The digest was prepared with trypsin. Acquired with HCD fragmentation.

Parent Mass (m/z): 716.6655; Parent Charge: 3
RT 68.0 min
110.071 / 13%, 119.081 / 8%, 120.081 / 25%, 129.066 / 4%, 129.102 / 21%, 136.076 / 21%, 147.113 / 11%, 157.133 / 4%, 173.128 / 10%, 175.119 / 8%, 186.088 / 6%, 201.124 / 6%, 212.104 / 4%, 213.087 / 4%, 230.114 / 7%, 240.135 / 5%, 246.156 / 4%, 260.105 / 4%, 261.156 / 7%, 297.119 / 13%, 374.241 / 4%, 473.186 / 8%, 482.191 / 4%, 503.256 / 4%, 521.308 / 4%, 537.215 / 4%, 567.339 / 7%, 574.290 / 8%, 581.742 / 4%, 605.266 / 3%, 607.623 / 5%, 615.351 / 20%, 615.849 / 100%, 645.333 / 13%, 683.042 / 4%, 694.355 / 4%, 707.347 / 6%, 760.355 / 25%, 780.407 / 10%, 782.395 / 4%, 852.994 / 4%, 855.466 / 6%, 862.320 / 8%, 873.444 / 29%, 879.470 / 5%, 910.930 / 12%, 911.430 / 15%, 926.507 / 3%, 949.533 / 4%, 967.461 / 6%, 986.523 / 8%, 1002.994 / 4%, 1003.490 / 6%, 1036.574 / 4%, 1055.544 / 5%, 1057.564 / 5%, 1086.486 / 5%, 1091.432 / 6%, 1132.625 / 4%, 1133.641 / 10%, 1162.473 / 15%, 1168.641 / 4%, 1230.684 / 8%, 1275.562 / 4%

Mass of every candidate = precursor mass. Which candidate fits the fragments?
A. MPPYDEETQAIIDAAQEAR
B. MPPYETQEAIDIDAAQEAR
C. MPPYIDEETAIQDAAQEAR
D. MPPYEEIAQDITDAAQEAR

Answer: A
The matched b and y ions number 13 for A, 8 for B, 6 for C and 6 for D.

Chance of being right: 0.99
Interpreted peaks:
mz,ion
136.08,immonium Y
175.12,y1
246.16,y2
503.26,y4
574.29,y5
645.33,y6
760.36,y7
862.32,b7
873.44,y8
986.52,y9
1057.56,y10
1091.43,b9
1162.47,b10
1275.56,b11